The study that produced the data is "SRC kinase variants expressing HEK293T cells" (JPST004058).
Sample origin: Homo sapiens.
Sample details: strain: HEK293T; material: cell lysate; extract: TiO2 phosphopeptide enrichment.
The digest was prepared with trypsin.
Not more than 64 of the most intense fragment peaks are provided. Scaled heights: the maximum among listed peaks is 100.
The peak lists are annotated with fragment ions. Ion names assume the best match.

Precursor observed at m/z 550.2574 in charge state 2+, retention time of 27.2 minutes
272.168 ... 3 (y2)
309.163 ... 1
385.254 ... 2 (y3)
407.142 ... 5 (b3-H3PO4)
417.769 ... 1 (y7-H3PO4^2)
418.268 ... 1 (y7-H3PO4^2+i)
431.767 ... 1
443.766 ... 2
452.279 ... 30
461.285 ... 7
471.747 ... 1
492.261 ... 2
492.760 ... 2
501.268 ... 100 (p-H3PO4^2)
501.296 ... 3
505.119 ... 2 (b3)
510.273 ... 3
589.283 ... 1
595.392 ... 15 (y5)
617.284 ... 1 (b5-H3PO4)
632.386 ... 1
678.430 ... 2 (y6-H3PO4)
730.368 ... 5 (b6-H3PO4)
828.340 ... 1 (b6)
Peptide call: S[Phospho]RT[Phospho]PLLPR
Estimated confidence: 99%
Theoretical neutral mass: 1098.4988 Da
Mass error: +1.3 ppm
Backbone bonds with an ion: 3 of 7
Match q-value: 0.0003
From protein: Serine/arginine repetitive matrix protein 2 (SRRM2, Q9UQ35)
Protein positions: 2032-2039